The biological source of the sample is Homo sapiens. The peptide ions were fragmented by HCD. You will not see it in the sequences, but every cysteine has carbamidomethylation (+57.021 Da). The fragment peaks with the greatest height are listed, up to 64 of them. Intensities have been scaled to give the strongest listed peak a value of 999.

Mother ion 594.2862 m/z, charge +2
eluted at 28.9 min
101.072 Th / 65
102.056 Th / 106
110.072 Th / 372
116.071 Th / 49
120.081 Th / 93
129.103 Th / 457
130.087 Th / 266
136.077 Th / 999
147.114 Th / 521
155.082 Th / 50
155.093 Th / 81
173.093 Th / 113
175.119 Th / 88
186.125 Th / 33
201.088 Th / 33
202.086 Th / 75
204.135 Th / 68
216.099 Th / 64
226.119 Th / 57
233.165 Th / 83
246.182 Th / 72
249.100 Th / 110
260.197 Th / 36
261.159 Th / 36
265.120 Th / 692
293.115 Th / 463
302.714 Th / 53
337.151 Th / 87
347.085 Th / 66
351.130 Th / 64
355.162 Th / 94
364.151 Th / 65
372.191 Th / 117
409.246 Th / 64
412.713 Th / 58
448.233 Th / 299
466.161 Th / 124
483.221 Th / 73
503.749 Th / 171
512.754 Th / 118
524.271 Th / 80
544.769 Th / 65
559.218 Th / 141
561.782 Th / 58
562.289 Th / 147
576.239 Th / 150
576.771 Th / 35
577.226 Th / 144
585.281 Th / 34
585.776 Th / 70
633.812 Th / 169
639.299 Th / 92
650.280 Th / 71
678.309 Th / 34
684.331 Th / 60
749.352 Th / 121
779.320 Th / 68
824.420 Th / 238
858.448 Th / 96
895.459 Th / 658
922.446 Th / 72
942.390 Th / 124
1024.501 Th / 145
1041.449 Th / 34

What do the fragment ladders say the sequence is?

The precursor is at m/z 594.2862, its charge is 2+, and its neutral mass is 1186.558 Da.

y ladder (C-terminus first), start = water + proton (19.018):
y1 147.114: +128.096 = K
y2 246.182: +99.068 = V
y3 409.246: +163.064 = Y
y4 524.271: +115.025 = D
y5 639.299: +115.028 = D
y7 824.420: +185.121 = a gap (could be G + K, in either order)
y8 895.459: +71.039 = A
y9 1024.501: +129.042 = E
From the final y ion to the whole peptide (MH+): 163.06 = Y

Starting from a proton (1.007), the b series reads from the N-terminus:
b2 293.115: +292.108 = a gap (could be E + Y, in either order)
b3 364.151: +71.036 = A
b ion 779.320: +415.169 = a gap (residues unknown)
b ion 942.390: +163.070 = Y
b ion 1041.449: +99.059 = V
MH+ - H2O - last b ion: 128.11 = K

Reading, N- to C-terminus: YEA<gap 185.121>DDYVK (unresolved stretches are given as masses).

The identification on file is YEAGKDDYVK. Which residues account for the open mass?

185.121: GK, 185.116 by calculation
The whole peptide comes to 1186.551 Da, against 1186.558 measured.

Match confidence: 0.99
Identified fragments: 102.056 = imm E, 129.103 = y1-H2O, 130.087 = y1-NH3, 136.077 = imm Y, 147.114 = y1, 173.093 = int(EA-CO), 186.125 = int(GK), 201.088 = int(EA), 246.182 = y2, 265.120 = a2, 293.115 = b2, 364.151 = b3, 372.191 = int(AGKD), 409.246 = y3, 412.713 = y7^2, 448.233 = y8^2, 503.749 = y9-H2O^2, 512.754 = y9^2, 524.271 = y4, 585.281 = precursor-H2O^2, 585.776 = precursor-NH3^2, 639.299 = y5, 779.320 = b7, 824.420 = y7, 895.459 = y8, 942.390 = b8, 1024.501 = y9, 1041.449 = b9